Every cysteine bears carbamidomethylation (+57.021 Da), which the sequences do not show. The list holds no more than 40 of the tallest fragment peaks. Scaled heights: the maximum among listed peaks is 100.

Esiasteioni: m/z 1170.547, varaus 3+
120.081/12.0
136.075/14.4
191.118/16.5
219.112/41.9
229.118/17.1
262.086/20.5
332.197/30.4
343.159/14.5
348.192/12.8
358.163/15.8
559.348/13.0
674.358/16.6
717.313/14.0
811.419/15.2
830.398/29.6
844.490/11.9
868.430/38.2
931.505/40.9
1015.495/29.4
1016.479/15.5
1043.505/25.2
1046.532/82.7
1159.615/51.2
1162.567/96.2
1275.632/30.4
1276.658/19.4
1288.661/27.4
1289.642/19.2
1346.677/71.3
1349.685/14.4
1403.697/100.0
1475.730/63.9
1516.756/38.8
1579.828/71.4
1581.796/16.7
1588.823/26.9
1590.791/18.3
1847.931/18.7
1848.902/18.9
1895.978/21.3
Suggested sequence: DAVNM[Oxidation]VEAGASEITEQEMLEAIFFGHEEIQR (confidence 85%); none of these (confidence 15%)
Formula: C150H233N39O54S2 | Theoretical neutral mass: 3508.6127 Da | Intensity explained: 36% | Cleavages seen: 10 of 30 | Source protein: Polyribonucleotide nucleotidyltransferase (pnp, Q99UJ8) | Location: 184-214 | Precursor neutral mass: 3508.619 Da | Residues the ladder does not order: D1-Q16, E17-M18, E27-R31
Fragment ions: 120.081 -> imm. F | 332.197 -> internal AIF | 674.358 -> y5 | 811.419 -> y6 | 868.430 -> y7 | 1015.495 -> y8 | 1162.567 -> y9 | 1275.632 -> y10 | 1346.677 -> y11 | 1475.730 -> y12 | 1588.823 -> y13 | 1848.902 -> y15

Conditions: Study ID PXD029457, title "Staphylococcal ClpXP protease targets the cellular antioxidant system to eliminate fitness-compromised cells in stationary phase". organism=Staphylococcus aureus. The peptides result from digestion with trypsin. Instrument of acquisition: Orbitrap Fusion Lumos.